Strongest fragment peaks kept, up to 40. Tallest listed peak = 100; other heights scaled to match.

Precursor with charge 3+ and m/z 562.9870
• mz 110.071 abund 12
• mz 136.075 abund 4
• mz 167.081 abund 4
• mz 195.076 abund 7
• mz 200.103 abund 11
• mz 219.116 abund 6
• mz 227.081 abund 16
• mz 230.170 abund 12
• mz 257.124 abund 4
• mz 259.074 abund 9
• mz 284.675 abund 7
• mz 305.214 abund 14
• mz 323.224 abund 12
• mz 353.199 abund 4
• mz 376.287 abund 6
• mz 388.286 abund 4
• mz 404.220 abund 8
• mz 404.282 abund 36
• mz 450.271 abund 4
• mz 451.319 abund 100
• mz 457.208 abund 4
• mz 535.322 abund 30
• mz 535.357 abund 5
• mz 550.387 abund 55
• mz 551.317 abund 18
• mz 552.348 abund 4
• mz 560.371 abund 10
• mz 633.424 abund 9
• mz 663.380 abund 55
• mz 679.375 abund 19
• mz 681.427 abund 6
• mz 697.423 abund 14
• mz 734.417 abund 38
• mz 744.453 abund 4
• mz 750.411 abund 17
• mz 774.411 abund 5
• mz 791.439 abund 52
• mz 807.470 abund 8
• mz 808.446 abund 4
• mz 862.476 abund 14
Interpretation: [TMTpro]-VMQAGAQM[Oxidation]VK[TMTpro]
Confidence in the match: 0.99
Modified residues: a TMTpro tag on the N-terminus, oxidation on M8 and a TMTpro tag on K10 | Chemical formula: C60[13C]14H129N15[15N]4O20S2 | Theoretical neutral mass: 1685.9454 Da | Intensity explained: 70% | Bond coverage: 9 of 9 | Neutral mass: 1685.939 Da
Marked peaks: {"int. QA": 200.10, "int. QAG": 257.12, "intact tag": 305.21, "a1": 376.29, "b1": 404.28, "y1": 451.32, "b2": 535.32, "y2": 550.39, "y3-CH4SO": 633.42, "b3": 663.38, "y3": 697.42, "b4": 734.42, "b5-NH3": 774.41, "b5": 791.44, "y4-H2O": 807.47, "y4-NH3": 808.45, "b6": 862.48}

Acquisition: Digestion was done with trypsin. Spectra from Orbitrap Exploris 480. Multiply charged fragments may be listed at their singly charged m/z, since the data were charge-deconvoluted.